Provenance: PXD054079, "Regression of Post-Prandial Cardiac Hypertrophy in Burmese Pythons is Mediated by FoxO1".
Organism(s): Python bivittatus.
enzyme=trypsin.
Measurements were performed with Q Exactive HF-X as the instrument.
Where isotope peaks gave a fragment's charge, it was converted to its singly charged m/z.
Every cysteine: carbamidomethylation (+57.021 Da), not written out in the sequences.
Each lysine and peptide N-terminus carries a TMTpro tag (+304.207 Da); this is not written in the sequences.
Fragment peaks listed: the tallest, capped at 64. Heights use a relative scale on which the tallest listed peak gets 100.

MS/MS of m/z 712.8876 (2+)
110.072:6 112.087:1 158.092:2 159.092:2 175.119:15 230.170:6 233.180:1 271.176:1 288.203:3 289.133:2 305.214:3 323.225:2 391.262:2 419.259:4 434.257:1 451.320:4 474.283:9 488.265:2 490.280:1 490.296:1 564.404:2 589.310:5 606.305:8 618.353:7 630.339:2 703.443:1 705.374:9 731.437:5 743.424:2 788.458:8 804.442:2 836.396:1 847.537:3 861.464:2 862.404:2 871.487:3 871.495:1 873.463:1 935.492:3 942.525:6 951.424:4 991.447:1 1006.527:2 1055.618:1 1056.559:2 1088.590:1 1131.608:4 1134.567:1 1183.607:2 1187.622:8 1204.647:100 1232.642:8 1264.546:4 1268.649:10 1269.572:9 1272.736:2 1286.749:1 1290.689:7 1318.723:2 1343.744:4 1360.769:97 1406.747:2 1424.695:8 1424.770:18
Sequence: NAQLGM[Oxidation]ALMR, very likely, 85%
Formula: C53[13C]7H106N16[15N]2O17S2; Monoisotopic mass: 1423.7600 Da; Error: +0.4 ppm; Source protein: [histone H3]-lysine(4) N-trimethyltransferase (SMYD1, A0A9F2WFV7); Protein's organism: Python bivittatus; Neutral mass: 1423.761 Da; Order not fixed by the main ion series: L8-M9
Identified fragments: 1424.770: parent, 175.119: y1, 788.458: b5, 1232.642: b9-H2O, 618.353: b3, 942.525: y9-CH4SO, 731.437: b4, 419.259: b1, 935.492: b6, 871.487: y8-CH4SO, 305.214: intact tag, 289.133: y2-NH3, 630.339: y6-CH4SO, 743.424: y7-CH4SO, 158.092: y1-NH3, 391.262: a1, 1006.527: b7, 490.280: y4, 490.296: b2, 112.087: imm. R-NH3, 1055.618: b8-CH4SO, 871.495: b6-CH4SO, 703.443: a4